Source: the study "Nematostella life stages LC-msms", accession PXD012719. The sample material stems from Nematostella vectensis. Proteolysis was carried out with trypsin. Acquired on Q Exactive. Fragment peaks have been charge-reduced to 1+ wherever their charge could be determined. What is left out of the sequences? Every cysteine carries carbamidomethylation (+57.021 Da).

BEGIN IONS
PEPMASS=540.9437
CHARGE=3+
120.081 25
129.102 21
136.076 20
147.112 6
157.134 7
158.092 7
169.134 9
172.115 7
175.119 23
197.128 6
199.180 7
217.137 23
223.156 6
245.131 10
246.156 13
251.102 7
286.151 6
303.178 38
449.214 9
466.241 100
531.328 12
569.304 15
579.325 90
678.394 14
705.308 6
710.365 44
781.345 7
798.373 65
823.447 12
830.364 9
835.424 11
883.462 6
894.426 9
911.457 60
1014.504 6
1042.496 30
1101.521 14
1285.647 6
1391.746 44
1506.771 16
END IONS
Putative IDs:
1) NDSRPVELMLYGAR | 0.99
Modified residues: none; Formula: C69H113N21O22S; Calculated monoisotopic mass: 1619.8090 Da; Precursor error: +0.2 ppm; Explained intensity: 79%; Bonds covered: 9 of 13; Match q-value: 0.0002; Protein: Uncharacterized protein (NEMVEDRAFT_v1g243872, A7SA07)
Annotated peaks: imm(Y) = 136.076 | y1-NH3 = 158.092 | internal PV-CO = 169.134 | y1 = 175.119 | internal PV = 197.128 | internal LM-CO = 217.137 | internal LM = 245.131 | y2 = 246.156 | y3-NH3 = 286.151 | y3 = 303.178 | y4-NH3 = 449.214 | y4 = 466.241 | y5 = 579.325 | y6 = 710.365 | b7-NH3 = 781.345 | b7 = 798.373 | y7 = 823.447 | a8 = 883.462 | b8-NH3 = 894.426 | b8 = 911.457 | a9 = 1014.504 | b9 = 1042.496 | y12 = 1391.746 | y13 = 1506.771